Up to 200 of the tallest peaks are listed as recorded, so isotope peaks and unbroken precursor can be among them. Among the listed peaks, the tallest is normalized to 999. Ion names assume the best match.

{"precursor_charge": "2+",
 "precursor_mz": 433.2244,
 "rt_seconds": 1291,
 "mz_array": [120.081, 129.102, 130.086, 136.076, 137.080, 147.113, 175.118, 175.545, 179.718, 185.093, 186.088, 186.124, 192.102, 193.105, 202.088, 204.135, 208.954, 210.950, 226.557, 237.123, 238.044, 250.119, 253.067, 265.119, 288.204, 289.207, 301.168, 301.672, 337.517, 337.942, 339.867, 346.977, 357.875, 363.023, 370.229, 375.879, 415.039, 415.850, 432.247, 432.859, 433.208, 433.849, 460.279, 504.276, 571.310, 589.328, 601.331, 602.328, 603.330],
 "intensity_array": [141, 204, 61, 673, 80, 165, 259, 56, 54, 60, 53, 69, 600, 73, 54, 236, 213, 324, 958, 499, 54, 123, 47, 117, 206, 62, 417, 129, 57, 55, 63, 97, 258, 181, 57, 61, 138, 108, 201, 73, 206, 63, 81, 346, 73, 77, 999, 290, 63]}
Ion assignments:
175.118: y(1)+ +R
288.204: y(2)+ +L
504.276: y(4)+ +SE
601.331: y(5)+ +P
301.168: y(5)++
265.119: b(2)+ +YT
237.123: a(2)+
185.093: int PS
136.076: imm(Y)
137.080: imm(Y) isotope
289.207: y(2)+ isotope
301.672: y(5)++ isotope
Peptide: YTPSELR
Confidence: fairly confident
Modified residues: none | Intensity explained: 40% | Backbone bonds with an ion: 4 of 6 | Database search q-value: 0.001 | Measured neutral mass: 864.434 Da

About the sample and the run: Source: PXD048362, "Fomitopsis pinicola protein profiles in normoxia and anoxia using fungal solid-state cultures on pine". Source organism: Fomitopsis pinicola. Proteins were proteolysed with trypsin. Analysis was carried out on Orbitrap Exploris 480.